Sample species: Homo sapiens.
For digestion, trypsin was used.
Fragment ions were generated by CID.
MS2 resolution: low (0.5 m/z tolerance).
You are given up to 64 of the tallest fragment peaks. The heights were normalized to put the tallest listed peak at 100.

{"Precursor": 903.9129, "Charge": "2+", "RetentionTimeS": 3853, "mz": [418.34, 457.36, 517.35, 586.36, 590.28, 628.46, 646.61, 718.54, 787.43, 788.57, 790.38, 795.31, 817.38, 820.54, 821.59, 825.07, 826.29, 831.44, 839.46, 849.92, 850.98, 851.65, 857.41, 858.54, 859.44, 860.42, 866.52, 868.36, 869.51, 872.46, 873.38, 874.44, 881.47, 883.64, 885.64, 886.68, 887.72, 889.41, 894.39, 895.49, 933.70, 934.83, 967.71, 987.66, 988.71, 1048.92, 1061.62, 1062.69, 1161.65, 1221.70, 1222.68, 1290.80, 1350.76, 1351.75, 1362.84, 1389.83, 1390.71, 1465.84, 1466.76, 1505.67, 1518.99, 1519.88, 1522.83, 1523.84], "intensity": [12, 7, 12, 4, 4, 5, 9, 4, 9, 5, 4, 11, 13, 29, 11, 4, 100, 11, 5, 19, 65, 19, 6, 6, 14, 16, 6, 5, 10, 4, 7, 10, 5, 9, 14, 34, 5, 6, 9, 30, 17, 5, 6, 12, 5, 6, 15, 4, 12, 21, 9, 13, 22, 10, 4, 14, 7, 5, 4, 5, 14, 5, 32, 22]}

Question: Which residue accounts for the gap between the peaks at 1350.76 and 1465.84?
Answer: Taking the difference yields 115.08, in agreement with aspartate (D), residue mass 115.03.

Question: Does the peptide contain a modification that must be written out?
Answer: Yes (carbamidomethylation on C7 and propionamide on C10).

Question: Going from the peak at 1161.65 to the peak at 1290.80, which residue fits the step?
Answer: Spacing 129.15 -> glutamate (E), residue mass 129.04.

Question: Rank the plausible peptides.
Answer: GVKGDEC(+57.02)QLC(+71.04)EVENR, probability 90%

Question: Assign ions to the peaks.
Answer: {"y3": 418.34, "b5": 457.36, "y4": 517.35, "b6": 586.36, "y5-H2O": 628.46, "y5": 646.61, "a7": 718.54, "y6": 820.54, "y6 iso1": 821.59, "y13++": 826.29, "b8-NH3": 857.41, "y14-H2O++": 866.52, "b8": 874.44, "y7": 933.70, "y7 iso1": 934.83, "b9": 987.66, "b9 iso1": 988.71, "y8": 1061.62, "y8 iso1": 1062.69, "b10": 1161.65, "y9": 1221.70, "y9 iso1": 1222.68, "b11": 1290.80, "y10": 1350.76, "y10 iso1": 1351.75, "b12": 1389.83, "b12 iso1": 1390.71, "y11": 1465.84, "y11 iso1": 1466.76, "y12-NH3": 1505.67, "y12": 1522.83, "y12 iso1": 1523.84}